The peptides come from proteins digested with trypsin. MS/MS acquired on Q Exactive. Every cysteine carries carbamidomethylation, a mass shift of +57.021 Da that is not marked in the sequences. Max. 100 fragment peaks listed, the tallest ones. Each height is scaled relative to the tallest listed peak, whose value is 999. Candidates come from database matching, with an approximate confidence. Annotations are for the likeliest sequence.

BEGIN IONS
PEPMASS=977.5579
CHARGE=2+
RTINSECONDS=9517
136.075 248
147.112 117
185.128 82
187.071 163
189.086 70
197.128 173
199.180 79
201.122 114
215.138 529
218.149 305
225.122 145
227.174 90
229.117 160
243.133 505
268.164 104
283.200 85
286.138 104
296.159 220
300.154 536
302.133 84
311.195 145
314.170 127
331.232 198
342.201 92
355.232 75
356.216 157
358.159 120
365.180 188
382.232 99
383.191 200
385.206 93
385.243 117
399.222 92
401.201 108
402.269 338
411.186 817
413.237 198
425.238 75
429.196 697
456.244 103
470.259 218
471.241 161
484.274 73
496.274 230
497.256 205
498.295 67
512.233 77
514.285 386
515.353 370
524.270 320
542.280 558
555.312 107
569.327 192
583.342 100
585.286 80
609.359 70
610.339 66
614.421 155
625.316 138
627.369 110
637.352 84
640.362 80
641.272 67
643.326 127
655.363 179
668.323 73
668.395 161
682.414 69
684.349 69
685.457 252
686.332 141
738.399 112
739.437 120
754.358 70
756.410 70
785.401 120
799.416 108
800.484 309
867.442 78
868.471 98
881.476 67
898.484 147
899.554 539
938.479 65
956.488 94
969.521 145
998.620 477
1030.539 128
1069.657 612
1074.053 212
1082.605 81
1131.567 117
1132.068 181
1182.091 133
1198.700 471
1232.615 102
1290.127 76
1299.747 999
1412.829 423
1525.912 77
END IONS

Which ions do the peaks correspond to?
[(147.112, "y1"), (185.128, "int LA"), (187.071, "int AD"), (199.180, "int LL-CO"), (201.122, "y2-NH3"), (215.138, "a2"), (218.149, "y2"), (225.122, "b2-H2O"), (227.174, "int LL"), (229.117, "int DL"), (243.133, "b2"), (286.138, "int VDA"), (296.159, "b3-H2O"), (300.154, "int LAD"), (302.133, "int TEA"), (314.170, "b3"), (331.232, "y3"), (342.201, "int DLL"), (355.232, "int AVLA"), (385.206, "int AVVD"), (385.243, "y4-NH3"), (399.222, "int EAVV"), (401.201, "a4"), (402.269, "y4"), (411.186, "b4-H2O"), (413.237, "int LADL"), (429.196, "b4"), (514.285, "a5"), (515.353, "y5"), (524.270, "b5-H2O"), (542.280, "b5"), (614.421, "y6"), (627.369, "a6"), (637.352, "b6-H2O"), (655.363, "b6"), (685.457, "y7"), (738.399, "b7-H2O"), (756.410, "b7"), (800.484, "y8"), (867.442, "b8-H2O"), (899.554, "y9"), (938.479, "b9-H2O"), (956.488, "b9"), (998.620, "y10"), (1069.657, "y11"), (1198.700, "y12"), (1299.747, "y13"), (1412.829, "y14"), (1525.912, "y15")]

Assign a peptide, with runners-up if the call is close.
* ELADLLTEAVVDAVLAIAK: 0.99

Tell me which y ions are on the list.
y1, y2, y3, y4, y5, y6, y7, y8, y9, y10, y11, y12, y13, y14 and y15.